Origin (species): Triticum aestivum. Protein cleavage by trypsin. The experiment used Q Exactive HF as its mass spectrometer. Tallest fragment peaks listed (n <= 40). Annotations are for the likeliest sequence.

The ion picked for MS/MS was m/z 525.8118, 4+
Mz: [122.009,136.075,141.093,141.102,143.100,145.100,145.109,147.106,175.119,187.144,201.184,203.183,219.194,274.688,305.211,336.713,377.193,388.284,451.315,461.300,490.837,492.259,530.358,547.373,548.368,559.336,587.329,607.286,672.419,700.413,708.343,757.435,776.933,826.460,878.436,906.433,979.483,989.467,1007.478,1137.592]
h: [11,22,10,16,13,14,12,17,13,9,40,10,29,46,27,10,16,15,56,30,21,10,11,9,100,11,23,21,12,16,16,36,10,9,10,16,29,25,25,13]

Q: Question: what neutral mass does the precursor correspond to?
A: Multiplying (m/z − 1.00728) by 4 gives a neutral mass of 2099.218 Da.

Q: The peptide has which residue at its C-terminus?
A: Lysine, K.

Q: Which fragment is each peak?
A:
m/z 136.075: Imm-Y
m/z 274.688: y2^2
m/z 305.211: intact tag
m/z 377.193: b3
m/z 451.315: y1
m/z 490.837: y3^2
m/z 530.358: y2-18
m/z 547.373: y4^2
m/z 548.368: y2
m/z 559.336: a5
m/z 587.329: b5
m/z 672.419: a6
m/z 700.413: b6
m/z 757.435: b7
m/z 776.933: b11^2
m/z 878.436: a8
m/z 906.433: b8
m/z 979.483: a9
m/z 989.467: b9-18
m/z 1007.478: b9

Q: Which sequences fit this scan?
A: YGRPLLGC(+45.99)TIK(+304.21)PK(+304.21)
Confidence: confident

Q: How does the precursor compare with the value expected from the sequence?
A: Theoretical m/z 525.8125; mass error -1.3 ppm.

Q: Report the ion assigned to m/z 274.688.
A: The peak at m/z 274.688 is the ion y2^2, which here means the last 2 residues (PK), charge 2+.

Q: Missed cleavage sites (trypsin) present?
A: None.